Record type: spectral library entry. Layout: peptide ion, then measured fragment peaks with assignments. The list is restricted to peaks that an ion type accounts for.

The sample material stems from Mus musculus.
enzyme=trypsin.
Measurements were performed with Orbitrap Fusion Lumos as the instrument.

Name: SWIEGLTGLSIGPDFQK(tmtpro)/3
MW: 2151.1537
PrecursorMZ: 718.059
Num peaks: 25
120.080 23 imm(F)
159.091 10 imm(W)
246.123 31 a2
270.108 31 internal-GPD
274.119 53 b2
300.155 11 internal-IEG
305.214 21 tag ion
360.155 6 internal-PDF
383.191 6 internal-IGPD
387.202 5 b3
417.176 3 internal-GPDF
451.319 100 y1
555.256 6 b5-H2O
561.368 5 y2-H2O
562.351 27 y2-NH3
573.266 4 b5
579.378 45 y2
686.350 5 b6
726.446 30 y3
826.409 4 b8-H2O
841.472 17 y4
844.417 3 b8
920.509 2 y5-H2O
938.525 12 y5
995.546 31 y6
Estimated probability: 99%

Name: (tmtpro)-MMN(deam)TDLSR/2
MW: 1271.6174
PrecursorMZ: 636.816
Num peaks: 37
112.087 3 imm(R-NH3)
158.092 9 y1-NH3
173.128 1 internal-LS-CO
175.119 34 y1
199.071 4 internal-N(deam)T-H2O
201.123 5 internal-LS
217.082 5 internal-N(deam)T
229.118 2 internal-DL
245.124 12 y2-NH3
262.151 7 y2
305.214 15 tag ion
314.098 2 internal-N(deam)TD-H2O
330.166 2 internal-TDL
332.109 5 internal-N(deam)TD
357.224 5 y3-H2O
358.208 5 y3-NH3
375.235 64 y3
408.260 5 a1
417.198 3 internal-TDLS
436.255 16 b1
463.149 4 internal-MN(deam)TD
473.235 4 y4-NH3
490.262 5 y4
567.295 8 b2
573.299 5 y5-H2O
574.283 3 y5-NH3
591.309 100 y5
627.809 2 prec-H2O^2
682.322 13 b3
688.325 4 y6-H2O
689.310 5 y6-NH3
706.336 21 y6
783.367 3 b4
820.349 1 y7-NH3
837.376 5 y7
898.395 19 b5
1272.624 20 prec
Estimated probability: 99%

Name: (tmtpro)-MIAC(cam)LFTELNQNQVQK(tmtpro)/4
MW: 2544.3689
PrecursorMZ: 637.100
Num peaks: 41
120.080 55 imm(F)
203.102 4 internal-TE-CO
221.128 3 internal-FT-CO
228.134 4 internal-LN
231.097 9 internal-TE
231.112 6 internal-FT-H2O
243.108 16 internal-NQ
249.123 6 internal-FT
305.214 17 tag ion
356.192 4 internal-LNQ
360.155 6 internal-FTE-H2O
378.165 4 internal-FTE
408.259 5 a1
436.254 42 b1
451.319 92 y1
470.235 4 internal-LNQN
485.209 4 internal-NQNQ
521.344 3 a2
549.338 52 b2
561.367 17 y2-H2O
562.351 40 y2-NH3
579.377 84 y2
620.375 87 b3
678.445 38 y3
752.410 17 a4
780.405 100 b4
789.477 8 y4-NH3
806.502 9 y4
865.493 7 a5
875.475 3 b5-H2O
893.488 54 b5
903.521 4 y5-NH3
920.546 10 y5
963.508 5 y13^2
1031.578 3 y6-NH3
1040.556 9 b6
1123.594 6 b7-H2O
1141.604 7 b7
1252.636 10 b8-H2O
1270.645 4 b8
1479.763 4 b10-H2O
Estimated probability: 99%